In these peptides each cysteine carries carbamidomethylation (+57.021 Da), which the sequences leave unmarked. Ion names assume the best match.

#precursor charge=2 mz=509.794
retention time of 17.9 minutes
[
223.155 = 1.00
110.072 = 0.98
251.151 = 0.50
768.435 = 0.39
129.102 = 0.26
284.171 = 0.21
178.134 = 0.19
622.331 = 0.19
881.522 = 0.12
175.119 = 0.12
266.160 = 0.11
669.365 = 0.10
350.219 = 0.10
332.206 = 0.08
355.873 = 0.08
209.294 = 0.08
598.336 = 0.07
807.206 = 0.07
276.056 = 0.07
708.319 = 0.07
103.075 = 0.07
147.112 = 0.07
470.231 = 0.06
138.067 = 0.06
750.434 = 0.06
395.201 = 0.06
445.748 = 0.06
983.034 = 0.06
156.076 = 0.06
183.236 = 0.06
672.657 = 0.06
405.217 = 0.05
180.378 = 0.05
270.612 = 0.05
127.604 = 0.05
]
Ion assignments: y1 147.112, y2 284.171, y4 470.231, y5 598.336, y6 669.365, y7 768.435, y8 881.522, b2 251.151, b3 350.219, y1-H2O 129.102, y2-H2O 266.160, y3-H2O 395.201, y7-H2O 750.434, b3-H2O 332.206, a2 223.155, immonium H 110.072
Ranked matches:
* HIVAKGEHK (confidence 99%)
Chemical formula: C45H75N15O12
Cleavages seen: 7 of 8
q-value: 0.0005

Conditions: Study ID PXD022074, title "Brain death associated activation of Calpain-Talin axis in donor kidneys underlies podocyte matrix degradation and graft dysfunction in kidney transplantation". Taxonomy: Homo sapiens. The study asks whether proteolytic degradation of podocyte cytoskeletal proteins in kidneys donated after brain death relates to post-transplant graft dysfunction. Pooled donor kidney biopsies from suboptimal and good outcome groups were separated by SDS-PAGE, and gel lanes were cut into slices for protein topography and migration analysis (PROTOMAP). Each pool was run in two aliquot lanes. Experimental condition: run type: fraction series; material: kidney cortex biopsy, pooled; fraction: gel slice 12. The proteins underwent trypsin digestion. MS/MS acquired on Q Exactive HF.